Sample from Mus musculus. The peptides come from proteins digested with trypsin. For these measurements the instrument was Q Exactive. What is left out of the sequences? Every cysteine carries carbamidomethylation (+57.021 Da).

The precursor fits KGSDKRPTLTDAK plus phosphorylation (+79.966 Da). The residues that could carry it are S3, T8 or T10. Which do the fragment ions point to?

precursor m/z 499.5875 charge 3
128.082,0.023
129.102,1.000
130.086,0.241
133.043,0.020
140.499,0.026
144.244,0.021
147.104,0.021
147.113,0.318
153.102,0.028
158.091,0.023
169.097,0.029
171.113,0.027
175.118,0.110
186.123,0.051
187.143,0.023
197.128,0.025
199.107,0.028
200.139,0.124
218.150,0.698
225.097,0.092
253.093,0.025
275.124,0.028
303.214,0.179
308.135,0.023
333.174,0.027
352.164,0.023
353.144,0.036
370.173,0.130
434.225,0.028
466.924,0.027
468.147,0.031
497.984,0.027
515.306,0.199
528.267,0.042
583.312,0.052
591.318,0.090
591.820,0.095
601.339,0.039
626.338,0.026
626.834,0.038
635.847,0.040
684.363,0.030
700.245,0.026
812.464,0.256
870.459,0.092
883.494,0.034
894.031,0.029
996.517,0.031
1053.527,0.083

The ions b4 at 468.147 and y9^2 at 515.306 fit S3 and not T8. The ion evidence from y4 at 434.225, b4 at 468.147 and y9^2 at 515.306 matches a modified S3 and not a modification on T10. The site is S3, and the peptide is written KGS[+79.9663]DKRPTLTDAK.

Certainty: secure
Peaks accounted for: 129.102 [y1-H2O]; 130.086 [y1-NH3]; 147.113 [y1]; 169.097 [b2-NH3]; 171.113 [internal PT-CO]; 186.123 [b2]; 199.107 [internal PT]; 200.139 [y2-H2O]; 218.150 [y2]; 333.174 [y3]; 370.173 [b4-H3PO4]; 434.225 [y4]; 466.924 [precursor-H3PO4^3]; 468.147 [b4]; 515.306 [y9^2]; 528.267 [internal PTLTD]; 591.318 [b11-H3PO4^2]; 591.820 [b11-H3PO4^2 13C]; 626.834 [b12-H3PO4^2]; 635.847 [y12-H3PO4^2]; 883.494 [y8-H2O]